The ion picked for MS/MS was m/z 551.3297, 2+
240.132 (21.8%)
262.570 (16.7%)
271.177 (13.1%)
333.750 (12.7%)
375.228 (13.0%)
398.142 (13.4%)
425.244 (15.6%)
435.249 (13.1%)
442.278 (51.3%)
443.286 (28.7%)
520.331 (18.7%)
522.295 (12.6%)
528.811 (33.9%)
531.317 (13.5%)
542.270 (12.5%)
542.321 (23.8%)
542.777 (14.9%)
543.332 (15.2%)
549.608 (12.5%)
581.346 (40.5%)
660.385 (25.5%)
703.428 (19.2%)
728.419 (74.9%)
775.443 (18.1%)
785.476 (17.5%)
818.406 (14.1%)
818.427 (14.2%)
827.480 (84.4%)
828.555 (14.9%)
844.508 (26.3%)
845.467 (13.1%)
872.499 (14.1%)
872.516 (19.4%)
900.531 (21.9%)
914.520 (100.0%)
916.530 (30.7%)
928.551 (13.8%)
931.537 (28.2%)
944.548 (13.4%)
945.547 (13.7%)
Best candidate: (+57.02)-ISVFRPGLR (confidence 0.40); anything else (confidence 0.60)
Precursor neutral mass: 1100.645 Da
What each peak is:
b2-H2O: 240.132
y2-NH3: 271.177
y4-NH3: 425.244
y4: 442.278
p-H2O++: 542.321
y5-NH3: 581.346
b5: 660.385
y6-NH3: 728.419
y7-NH3: 827.480
y7: 844.508
y8-NH3: 914.520
y8: 931.537

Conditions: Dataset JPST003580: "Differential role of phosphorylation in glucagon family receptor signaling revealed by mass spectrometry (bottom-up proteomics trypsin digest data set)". Sample source (organism): Homo sapiens. Experimental condition: strain: FreeStyle 293-F; material: cells; treatment: GIP (1-42); dose: 1 µM; time: 10 min. The protease used was trypsin.